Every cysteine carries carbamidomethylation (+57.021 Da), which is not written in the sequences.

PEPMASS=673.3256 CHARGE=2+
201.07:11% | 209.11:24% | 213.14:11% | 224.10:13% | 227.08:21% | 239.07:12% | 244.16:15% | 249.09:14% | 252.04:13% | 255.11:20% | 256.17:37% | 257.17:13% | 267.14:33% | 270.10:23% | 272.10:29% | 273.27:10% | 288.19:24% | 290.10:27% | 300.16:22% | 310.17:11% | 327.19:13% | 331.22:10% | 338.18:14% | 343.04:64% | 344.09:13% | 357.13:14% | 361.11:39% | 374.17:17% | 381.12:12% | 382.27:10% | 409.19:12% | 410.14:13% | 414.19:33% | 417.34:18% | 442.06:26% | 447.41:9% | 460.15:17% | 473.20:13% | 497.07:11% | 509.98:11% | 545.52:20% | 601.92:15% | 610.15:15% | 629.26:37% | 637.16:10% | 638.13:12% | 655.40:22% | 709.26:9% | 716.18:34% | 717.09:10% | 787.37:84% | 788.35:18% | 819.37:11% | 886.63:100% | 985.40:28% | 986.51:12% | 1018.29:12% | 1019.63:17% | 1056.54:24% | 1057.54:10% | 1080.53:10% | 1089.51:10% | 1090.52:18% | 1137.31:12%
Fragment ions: 272.10 -> b2-18; 288.19 -> y2; 290.10 -> b2; 343.04 -> b3-18; 361.11 -> b3; 417.34 -> y3; 460.15 -> b4; 629.26 -> y5; 716.18 -> y6; 717.09 -> y6 M+1; 787.37 -> y7; 788.35 -> y7 M+1; 886.63 -> y8; 985.40 -> y9; 986.51 -> y9 M+1; 1056.54 -> y10; 1057.54 -> y10 M+1
Putative peptide: ECAVVASPDEIR [99%]
Modified residues: only the fixed ones
Chemical formula: C55H92N16O21S
Calculated monoisotopic mass: 1344.6344 Da
Share of listed intensity explained: 44%
From protein: Uncharacterized acyl--CoA ligase YtcI (ytcI, C0SPB0)
Species: Bacillus subtilis
Precursor neutral mass: 1344.637 Da
Stretches of unproven order: E1-C2, P8-D9, I11-R12

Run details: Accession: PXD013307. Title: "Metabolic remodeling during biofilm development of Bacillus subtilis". The sample was sourced from Bacillus subtilis subsp. subtilis NCIB 3610 = ATCC 6051 = DSM 10. Sample details: strain: NCIB 3610; material: pellicle biofilm cells; time: 28 h. For digestion, trypsin was used. The technique used to fragment the peptides was HCD. Fragment m/z values are accurate only to about 0.5.